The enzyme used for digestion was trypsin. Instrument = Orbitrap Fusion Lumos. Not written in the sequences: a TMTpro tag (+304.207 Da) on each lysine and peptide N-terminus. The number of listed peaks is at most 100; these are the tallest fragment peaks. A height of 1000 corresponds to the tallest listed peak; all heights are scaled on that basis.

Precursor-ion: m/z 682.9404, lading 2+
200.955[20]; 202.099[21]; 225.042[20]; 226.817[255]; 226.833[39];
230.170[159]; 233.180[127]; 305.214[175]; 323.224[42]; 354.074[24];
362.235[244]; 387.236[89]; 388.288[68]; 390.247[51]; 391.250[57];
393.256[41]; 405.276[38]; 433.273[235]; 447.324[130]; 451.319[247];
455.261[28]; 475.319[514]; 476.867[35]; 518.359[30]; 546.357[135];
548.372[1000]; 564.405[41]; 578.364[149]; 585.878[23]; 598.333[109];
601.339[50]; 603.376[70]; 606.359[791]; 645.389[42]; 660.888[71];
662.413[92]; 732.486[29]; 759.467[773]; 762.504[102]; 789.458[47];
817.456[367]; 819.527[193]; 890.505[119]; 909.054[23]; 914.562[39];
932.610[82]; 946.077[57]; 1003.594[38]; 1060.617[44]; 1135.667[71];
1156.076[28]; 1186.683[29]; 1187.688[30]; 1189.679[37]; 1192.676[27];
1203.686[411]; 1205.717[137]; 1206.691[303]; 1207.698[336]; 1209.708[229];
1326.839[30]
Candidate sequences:
  QIGPTLK	0.90
PTMs: only the fixed ones
Calculated monoisotopic mass: 1363.8684 Da
Mass error: -1.6 ppm
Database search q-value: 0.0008
Precursor neutral mass: 1363.866 Da
Stretches of unproven order: P4-T5
Interpreted peaks:
| m/z | ion |
|---|---|
| 451.319 | y1 |
| 564.405 | y2 |
| 762.504 | y4 |
| 819.527 | y5 |
| 932.610 | y6 |
| 433.273 | b1 |
| 546.357 | b2 |
| 603.376 | b3 |
| 914.562 | b6 |
| 405.276 | a1 |
| 518.359 | a2 |
| 305.214 | whole tag |